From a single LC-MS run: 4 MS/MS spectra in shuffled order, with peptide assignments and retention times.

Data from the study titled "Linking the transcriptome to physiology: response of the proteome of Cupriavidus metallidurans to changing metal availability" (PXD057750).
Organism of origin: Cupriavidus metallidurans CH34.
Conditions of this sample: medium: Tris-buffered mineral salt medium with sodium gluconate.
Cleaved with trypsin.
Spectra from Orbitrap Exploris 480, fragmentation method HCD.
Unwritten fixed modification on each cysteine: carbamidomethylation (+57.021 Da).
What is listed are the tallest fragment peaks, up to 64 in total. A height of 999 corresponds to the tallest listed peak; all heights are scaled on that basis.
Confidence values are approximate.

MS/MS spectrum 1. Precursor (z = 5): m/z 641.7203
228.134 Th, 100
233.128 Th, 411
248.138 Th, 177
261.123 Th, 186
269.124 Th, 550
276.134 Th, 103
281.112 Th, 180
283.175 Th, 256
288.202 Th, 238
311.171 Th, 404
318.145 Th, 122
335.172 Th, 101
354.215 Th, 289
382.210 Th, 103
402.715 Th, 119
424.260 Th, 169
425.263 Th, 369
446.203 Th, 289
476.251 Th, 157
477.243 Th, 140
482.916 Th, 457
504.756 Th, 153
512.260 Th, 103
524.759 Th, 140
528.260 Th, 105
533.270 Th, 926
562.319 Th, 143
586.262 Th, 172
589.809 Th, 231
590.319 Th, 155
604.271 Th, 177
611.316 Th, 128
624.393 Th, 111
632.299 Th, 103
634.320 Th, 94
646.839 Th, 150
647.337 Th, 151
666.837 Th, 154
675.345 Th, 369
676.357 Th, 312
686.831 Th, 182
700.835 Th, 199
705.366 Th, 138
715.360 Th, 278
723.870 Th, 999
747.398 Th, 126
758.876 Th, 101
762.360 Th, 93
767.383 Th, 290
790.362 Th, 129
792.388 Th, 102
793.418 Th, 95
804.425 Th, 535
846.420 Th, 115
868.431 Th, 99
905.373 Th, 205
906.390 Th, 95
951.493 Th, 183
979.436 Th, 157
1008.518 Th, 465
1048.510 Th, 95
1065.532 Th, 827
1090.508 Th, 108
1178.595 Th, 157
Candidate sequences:
1. PYGQSAWDGKPGGVISASPGNIGGFGANHHLR, 99%
Peak identities:
228.13: internal NI
233.13: a2
261.12: b2
269.12: internal PGN
276.13: internal FGA
283.18: internal GKP
288.20: y2
311.17: internal PGGV
318.15: b3
382.21: internal PGNI
402.72: y7++
425.26: y3
446.20: b4
476.25: y8++
482.92: y14+++
504.76: y9++
524.76: y10-NH3++
533.27: y10++
562.32: y4
586.26: b6-H2O
589.81: y11++
604.27: b6
646.84: y12++
647.34: y12++ iso1
666.84: y13-NH3++
675.35: y13++
676.36: y5
700.84: b14++
715.36: y14-NH3++
723.87: y14++
747.40: y6
758.88: y15-NH3++
762.36: a7
767.38: y15++
790.36: b7
792.39: b16-NH3++
804.43: y7
846.42: y17++
905.37: b8
951.49: y8
1008.52: y9
1048.51: y10-NH3
1065.53: y10
1090.51: b10
1178.60: y11
Recorded at 79.9 min

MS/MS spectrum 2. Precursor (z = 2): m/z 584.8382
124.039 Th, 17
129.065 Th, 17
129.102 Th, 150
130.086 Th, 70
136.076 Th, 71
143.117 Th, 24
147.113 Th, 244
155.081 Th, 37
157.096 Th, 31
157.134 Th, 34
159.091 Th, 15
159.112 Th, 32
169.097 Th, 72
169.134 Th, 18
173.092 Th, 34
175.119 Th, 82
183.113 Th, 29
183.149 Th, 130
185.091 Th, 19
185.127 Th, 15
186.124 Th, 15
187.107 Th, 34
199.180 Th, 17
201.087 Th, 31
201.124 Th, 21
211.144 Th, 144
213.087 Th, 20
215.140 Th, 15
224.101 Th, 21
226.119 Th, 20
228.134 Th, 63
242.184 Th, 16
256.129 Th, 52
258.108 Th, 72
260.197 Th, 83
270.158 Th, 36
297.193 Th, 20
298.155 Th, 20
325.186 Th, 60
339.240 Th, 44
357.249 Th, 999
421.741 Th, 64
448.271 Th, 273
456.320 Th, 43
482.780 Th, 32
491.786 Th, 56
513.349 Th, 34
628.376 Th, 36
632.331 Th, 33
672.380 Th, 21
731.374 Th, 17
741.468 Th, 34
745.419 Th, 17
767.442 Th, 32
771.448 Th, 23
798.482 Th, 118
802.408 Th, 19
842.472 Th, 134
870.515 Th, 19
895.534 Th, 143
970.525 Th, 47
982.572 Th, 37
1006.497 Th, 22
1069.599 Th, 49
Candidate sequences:
1. VSSPGLDRPLK, 99%
Peak identities:
129.10: y1-H2O
130.09: y1-NH3
147.11: y1
155.08: internal PG
157.10: internal SP-CO
159.11: a2
169.10: b2-H2O
183.15: internal PL-CO
185.09: internal SP
187.11: b2
211.14: internal PL
242.18: y2-H2O
256.13: b3-H2O
260.20: y2
339.24: y3-H2O
357.25: y3
448.27: y8++
482.78: y9-H2O++
491.79: y9++
513.35: y4
628.38: y5
798.48: y7
895.53: y8
982.57: y9
1069.60: y10
Recorded at 57.0 min

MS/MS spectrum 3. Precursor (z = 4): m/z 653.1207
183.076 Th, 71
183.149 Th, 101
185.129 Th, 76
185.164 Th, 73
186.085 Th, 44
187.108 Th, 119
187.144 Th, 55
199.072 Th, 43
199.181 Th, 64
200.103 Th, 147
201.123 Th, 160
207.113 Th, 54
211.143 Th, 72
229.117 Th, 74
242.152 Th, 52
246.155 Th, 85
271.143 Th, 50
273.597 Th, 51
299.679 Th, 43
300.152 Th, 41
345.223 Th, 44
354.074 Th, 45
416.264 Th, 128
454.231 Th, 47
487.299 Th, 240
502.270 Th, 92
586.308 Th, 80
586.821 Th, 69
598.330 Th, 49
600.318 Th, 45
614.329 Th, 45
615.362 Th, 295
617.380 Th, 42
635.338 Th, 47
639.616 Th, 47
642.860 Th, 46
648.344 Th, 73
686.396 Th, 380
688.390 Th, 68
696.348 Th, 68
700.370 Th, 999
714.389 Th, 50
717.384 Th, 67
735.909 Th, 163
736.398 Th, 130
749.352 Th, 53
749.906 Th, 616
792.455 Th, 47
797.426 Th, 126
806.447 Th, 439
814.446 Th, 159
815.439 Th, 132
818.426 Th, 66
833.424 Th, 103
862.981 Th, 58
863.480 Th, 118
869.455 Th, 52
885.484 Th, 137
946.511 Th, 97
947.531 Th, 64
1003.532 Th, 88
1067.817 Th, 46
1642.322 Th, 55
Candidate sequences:
1. AEIRPEHIGPALDVLLAQAQAAVAR, 99%
Peak identities:
183.08: b2-H2O
185.13: internal AL
200.10: internal AQ
201.12: internal LD-CO
229.12: internal LD
242.15: internal AAV
246.16: y2
345.22: y3
416.26: y4
487.30: y5
502.27: b9++
586.31: b11++
598.33: y6-NH3
615.36: y6
642.86: b12++
686.40: y7
700.37: b13++
749.91: b14++
797.43: y8-NH3
806.45: b15++
814.45: y8
833.42: b7
862.98: b16++
863.48: b16++ iso1
885.48: y9
946.51: b8
1003.53: b9
Recorded at 137.7 min

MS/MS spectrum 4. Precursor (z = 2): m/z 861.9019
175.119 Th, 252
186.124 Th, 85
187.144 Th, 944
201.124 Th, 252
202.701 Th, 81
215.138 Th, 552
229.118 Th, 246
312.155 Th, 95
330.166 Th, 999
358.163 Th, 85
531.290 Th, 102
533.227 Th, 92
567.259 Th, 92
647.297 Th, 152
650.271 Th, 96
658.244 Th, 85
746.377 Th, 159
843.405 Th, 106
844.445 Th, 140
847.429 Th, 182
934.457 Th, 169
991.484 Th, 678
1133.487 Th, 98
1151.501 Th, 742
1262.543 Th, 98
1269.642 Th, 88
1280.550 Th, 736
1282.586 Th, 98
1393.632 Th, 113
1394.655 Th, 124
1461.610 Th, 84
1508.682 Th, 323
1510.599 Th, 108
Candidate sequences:
1. TIDIECGSTTNNLER, 99%
Peak identities:
175.12: y1
187.14: a2
201.12: internal ID-CO
215.14: b2
229.12: internal ID
312.16: b3-H2O
330.17: b3
358.16: internal DIE
531.29: y4
567.26: y10-H2O++
746.38: y6
847.43: y7
934.46: y8
991.48: y9
1133.49: y10-H2O
1151.50: y10
1262.54: y11-H2O
1280.55: y11
1393.63: y12
Recorded at 54.7 min